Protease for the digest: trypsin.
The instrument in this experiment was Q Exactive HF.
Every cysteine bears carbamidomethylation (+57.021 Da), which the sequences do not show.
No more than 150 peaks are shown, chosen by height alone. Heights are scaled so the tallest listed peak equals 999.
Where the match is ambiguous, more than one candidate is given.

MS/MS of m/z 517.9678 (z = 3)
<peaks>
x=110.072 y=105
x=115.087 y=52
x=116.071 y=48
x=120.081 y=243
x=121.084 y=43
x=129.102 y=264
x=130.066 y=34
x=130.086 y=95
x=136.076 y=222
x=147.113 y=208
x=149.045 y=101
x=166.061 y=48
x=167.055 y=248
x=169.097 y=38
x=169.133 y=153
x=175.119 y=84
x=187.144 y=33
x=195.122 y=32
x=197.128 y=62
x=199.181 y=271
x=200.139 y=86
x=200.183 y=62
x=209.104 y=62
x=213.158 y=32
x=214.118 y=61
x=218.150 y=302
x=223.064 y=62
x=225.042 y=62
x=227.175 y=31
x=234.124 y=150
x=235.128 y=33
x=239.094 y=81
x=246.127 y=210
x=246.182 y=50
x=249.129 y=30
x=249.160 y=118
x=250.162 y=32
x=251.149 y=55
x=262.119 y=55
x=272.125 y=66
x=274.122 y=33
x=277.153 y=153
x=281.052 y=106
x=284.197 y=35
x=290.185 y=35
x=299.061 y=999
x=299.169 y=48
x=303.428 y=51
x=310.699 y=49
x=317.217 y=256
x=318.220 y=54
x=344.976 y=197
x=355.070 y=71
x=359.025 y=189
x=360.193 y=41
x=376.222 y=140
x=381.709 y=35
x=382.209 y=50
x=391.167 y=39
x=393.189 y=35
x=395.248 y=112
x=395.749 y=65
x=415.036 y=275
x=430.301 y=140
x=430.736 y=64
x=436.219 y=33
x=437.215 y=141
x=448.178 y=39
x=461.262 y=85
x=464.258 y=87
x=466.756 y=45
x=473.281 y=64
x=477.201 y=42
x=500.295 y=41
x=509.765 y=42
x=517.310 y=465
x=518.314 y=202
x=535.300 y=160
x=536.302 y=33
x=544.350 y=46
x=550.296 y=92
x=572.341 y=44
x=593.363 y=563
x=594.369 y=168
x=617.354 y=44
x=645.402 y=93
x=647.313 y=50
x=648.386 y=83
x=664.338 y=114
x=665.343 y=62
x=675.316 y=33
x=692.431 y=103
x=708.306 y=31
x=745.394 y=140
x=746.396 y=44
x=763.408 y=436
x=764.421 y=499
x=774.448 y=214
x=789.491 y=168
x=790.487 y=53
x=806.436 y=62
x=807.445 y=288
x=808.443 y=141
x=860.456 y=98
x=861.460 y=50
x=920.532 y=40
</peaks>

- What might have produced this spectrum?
  VNIHALDPVYIVAK
How sure: firm
Alternative assignments: n/a

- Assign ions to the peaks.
  110.072 -> imm(H), 129.102 -> y1-H2O+, 130.086 -> y1-NH3+, 136.076 -> imm(Y), 147.113 -> y1+, 200.139 -> y2-H2O+, 214.118 -> b2+, 218.150 -> y2+, 284.197 -> internal-IVA, 317.217 -> y3+, 318.220 -> y3+ isotope, 360.193 -> internal-PVY, 376.222 -> internal-VYI, 382.209 -> b7++, 395.248 -> y7++, 395.749 -> y7++ isotope, 430.301 -> y4+, 430.736 -> b8++, 437.215 -> internal-HALD, 464.258 -> b4+, 500.295 -> y9-H2O++, 535.300 -> b5+, 536.302 -> b5+ isotope, 572.341 -> internal-PVYIV, 593.363 -> y5+, 594.369 -> y5+ isotope, 648.386 -> b6+, 692.431 -> y6+, 745.394 -> b7-H2O+, 746.396 -> b7-H2O+ isotope, 763.408 -> b7+, 789.491 -> y7+, 790.487 -> y7+ isotope, 860.456 -> b8+, 861.460 -> b8+ isotope

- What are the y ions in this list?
  y1, y2, y3, y4, y5, y6 and y7.

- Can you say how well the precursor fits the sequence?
  theoretical_mz=517.9680; error=-0.3 ppm.